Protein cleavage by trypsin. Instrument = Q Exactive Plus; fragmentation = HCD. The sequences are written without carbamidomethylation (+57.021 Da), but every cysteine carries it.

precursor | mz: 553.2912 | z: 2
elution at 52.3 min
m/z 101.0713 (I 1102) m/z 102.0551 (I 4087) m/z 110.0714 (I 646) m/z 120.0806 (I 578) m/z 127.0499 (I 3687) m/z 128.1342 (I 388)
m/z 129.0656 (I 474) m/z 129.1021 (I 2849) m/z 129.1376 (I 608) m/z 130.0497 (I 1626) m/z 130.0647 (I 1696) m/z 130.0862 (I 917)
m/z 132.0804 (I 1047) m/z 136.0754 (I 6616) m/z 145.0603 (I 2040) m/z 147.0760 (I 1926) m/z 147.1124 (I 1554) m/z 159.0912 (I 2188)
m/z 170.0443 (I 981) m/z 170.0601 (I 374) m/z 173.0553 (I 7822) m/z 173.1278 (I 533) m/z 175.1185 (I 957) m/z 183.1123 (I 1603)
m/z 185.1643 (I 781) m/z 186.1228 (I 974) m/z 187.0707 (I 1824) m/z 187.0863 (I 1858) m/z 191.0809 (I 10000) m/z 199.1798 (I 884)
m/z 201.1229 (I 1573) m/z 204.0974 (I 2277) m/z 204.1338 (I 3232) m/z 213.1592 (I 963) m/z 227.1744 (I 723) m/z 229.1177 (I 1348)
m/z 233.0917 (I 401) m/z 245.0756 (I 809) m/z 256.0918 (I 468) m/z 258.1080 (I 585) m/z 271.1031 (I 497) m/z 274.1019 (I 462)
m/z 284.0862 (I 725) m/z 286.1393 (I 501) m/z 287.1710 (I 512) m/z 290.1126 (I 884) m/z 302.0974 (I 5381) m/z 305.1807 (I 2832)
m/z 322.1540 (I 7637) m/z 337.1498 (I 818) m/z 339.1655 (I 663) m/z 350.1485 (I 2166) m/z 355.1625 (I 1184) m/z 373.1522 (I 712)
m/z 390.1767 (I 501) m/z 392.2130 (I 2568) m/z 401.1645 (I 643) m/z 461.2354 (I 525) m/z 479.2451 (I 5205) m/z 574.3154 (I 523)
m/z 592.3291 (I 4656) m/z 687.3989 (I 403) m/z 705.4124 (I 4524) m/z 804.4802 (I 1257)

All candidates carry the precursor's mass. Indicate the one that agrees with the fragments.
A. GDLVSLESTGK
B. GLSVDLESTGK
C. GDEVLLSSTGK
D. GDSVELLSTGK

Chosen: C (GDEVLLSSTGK).

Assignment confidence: 99%
Explained peaks: 147.11: y1, 204.13: y2, 305.18: y3, 392.21: y4, 479.25: y5, 592.33: y6, 705.41: y7, 804.48: y8, 173.06: b2, 302.10: b3, 401.16: b4, 129.10: y1-18, 130.09: y1-17, 186.12: y2-18, 287.17: y3-18, 461.24: y5-18, 574.32: y6-18, 687.40: y7-18, 284.09: b3-18, 145.06: a2, 274.10: a3, 102.06: E immonium